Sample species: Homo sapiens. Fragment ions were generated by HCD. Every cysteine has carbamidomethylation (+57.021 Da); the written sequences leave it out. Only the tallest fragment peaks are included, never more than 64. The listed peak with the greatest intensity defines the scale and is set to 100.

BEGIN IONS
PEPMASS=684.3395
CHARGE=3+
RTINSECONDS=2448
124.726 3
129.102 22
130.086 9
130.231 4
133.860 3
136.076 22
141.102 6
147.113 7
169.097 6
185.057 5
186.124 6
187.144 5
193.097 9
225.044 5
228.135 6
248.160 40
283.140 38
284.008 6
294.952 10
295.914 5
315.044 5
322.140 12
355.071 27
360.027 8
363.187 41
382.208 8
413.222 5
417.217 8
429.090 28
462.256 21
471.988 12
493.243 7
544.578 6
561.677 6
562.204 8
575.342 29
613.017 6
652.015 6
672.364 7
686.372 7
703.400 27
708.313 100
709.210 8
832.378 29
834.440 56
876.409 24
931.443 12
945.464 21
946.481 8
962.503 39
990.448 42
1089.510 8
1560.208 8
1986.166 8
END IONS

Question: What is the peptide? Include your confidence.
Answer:
- KGGYGGGMPANVQMQLVDTK [very high, 99%]

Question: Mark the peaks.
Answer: y1-H2O at 129.102; y1-NH3 at 130.086; Imm-Y at 136.076; y1 at 147.113; b2-NH3 at 169.097; b2 at 186.124; int. VQ at 228.135; y2 at 248.160; int. PAN at 283.140; y3 at 363.187; int. PANV at 382.208; y4 at 462.256; y5 at 575.342; y6-NH3 at 686.372; y6 at 703.400; b8 at 708.313; y7 at 834.440; b10 at 876.409; y8-NH3 at 945.464; y8 at 962.503; b11 at 990.448; b12 at 1089.510

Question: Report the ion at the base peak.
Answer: The identity of the m/z 708.313 peak is b8: the first 8 residues (KGGYGGGM), charge 1+.

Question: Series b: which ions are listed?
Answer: b2, b8, b10, b11 and b12.

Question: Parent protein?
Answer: CDC42 small effector protein 2 (CDC42SE2, Q9NRR3), residues 63 to 82.

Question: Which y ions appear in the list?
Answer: y1, y2, y3, y4, y5, y6, y7 and y8.